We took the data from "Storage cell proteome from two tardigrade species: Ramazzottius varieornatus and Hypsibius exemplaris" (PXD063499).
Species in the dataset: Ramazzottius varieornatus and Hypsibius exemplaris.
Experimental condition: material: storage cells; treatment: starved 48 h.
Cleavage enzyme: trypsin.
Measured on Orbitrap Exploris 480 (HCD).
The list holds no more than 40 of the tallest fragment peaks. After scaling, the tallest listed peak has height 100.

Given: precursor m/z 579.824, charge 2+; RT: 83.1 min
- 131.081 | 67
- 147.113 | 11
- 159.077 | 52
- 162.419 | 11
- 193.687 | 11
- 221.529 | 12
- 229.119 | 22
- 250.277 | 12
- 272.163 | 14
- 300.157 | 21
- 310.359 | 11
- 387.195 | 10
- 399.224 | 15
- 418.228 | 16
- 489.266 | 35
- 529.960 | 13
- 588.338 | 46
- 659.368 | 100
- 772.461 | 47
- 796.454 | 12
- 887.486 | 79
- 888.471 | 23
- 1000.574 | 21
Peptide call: SALDLAVAAAEK (confident)
Modified residues: none | Intensity explained: 83% | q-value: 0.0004 | Protein: Phosphoglucomutase-2 (BV898_08889, A0A1W0WP91) | Location: 292-303 | Precursor neutral mass: 1157.633 Da | Stretches of unproven order: S1-A2, A9-E11
Assignments: 131.081 (a2), 147.113 (y1), 159.077 (b2), 229.119 (internal LD), 272.163 (b3), 300.157 (internal ALD), 399.224 (internal DLAV), 418.228 (y4), 489.266 (y5), 588.338 (y6), 659.368 (y7), 772.461 (y8), 887.486 (y9), 1000.574 (y10)